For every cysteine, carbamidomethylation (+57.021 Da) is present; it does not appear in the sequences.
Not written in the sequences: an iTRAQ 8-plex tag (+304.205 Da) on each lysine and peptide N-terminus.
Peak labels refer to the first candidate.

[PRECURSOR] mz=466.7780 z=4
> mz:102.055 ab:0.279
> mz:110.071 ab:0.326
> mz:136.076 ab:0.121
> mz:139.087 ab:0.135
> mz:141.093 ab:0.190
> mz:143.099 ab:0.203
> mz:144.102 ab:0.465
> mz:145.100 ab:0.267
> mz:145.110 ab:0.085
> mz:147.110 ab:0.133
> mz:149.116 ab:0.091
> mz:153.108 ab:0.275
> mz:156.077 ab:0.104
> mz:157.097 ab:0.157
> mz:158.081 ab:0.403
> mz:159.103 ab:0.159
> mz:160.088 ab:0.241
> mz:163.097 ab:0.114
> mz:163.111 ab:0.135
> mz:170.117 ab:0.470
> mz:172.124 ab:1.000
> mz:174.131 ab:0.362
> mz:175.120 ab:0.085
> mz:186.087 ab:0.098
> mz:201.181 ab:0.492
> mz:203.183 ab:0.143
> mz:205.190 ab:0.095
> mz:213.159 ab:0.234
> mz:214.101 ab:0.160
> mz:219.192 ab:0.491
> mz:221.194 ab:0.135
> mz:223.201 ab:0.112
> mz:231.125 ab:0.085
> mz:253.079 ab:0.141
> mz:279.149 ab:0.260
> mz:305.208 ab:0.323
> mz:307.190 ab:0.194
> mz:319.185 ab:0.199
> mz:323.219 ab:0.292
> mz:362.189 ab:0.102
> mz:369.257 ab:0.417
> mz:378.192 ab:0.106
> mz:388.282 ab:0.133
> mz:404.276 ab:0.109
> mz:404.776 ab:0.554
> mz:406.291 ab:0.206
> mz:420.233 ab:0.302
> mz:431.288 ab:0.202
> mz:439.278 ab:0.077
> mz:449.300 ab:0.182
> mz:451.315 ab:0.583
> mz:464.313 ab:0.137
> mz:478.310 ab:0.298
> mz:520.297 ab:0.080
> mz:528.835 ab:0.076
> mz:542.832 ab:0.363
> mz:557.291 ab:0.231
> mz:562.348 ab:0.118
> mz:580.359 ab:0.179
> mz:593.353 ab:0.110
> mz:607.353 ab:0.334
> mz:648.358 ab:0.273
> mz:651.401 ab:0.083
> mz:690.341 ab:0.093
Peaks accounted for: 451.315 y1 +K; 580.359 y2 +E; 651.401 y3 +A; 369.257 b1²⁺ +K; 404.776 b2²⁺ +A; 478.310 b3²⁺ +F; 542.832 b4²⁺ +E; 607.353 b5²⁺ +E; 562.348 y2-H2O; 102.055 imm(E); 305.208 tag ion
Candidate sequences:
  KAFEEAEK | 0.99
Modifications: only the fixed ones
Formula: C63[13C]21H138N19[15N]3O24
Mass error: -2.2 ppm
Intensity explained: 24%
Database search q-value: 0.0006

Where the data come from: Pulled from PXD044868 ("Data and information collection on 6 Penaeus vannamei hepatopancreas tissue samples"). The sample originates from Penaeus vannamei. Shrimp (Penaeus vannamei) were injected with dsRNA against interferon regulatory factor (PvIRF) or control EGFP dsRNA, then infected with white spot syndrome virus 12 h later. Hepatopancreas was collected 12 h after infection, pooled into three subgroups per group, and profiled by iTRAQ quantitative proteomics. Experimental condition: material: hepatopancreas; treatment: white spot syndrome virus infection; time: 12 h post infection. Proteins were digested with trypsin. Instrument = Q Exactive HF.